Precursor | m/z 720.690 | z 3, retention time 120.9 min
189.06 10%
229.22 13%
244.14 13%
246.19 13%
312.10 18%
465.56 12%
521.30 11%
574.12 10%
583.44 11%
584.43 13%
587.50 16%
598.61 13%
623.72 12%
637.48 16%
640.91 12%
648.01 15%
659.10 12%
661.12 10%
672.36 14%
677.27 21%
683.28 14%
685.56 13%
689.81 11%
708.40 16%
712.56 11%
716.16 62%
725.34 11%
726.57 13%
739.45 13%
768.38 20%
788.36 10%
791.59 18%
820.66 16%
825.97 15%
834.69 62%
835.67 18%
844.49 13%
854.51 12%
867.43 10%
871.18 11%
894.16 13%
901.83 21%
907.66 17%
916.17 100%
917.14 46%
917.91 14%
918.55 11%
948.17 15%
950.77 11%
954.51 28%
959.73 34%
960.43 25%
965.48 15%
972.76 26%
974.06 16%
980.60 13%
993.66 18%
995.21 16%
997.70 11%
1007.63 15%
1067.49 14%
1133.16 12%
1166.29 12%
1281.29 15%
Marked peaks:
| m/z | ion |
|---|---|
| 739.45 | y6 |
| 867.43 | y7 +Q |
| 1067.49 | y9 +IS |
| 726.57 | y13 2+ |
| 834.69 | y15 2+ +SE |
| 916.17 | y16 2+ +Y |
| 972.76 | y17 2+ +I |
| 980.60 | b9 |
| 768.38 | b14 2+ |
| 312.10 | b3-H2O |
| 189.06 | a2 |
| 954.51 | y8 or b17 2+ |
Top candidate: DTIYSEVATLISQNESRPH
How sure: confident, 99%
Elemental formula: C92H146N26O34
Theoretical neutral mass: 2159.0495 Da
Backbone bonds with an ion: 9 of 18
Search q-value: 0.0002
Organism: Homo sapiens
Precursor neutral mass: 2159.048 Da
Peptide ends: one end was not made by the enzyme

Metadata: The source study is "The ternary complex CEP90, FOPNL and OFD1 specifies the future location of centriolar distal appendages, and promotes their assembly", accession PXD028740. organism=Homo sapiens. Sample details: strain: HEK293 Flp-In T-REx; material: centrosome-nucleus complexes; extract: streptavidin pull-down (BioID). Digest: trypsin. Acquisition: CID on Orbitrap Fusion. Expect fragment mass errors of up to 0.5 m/z.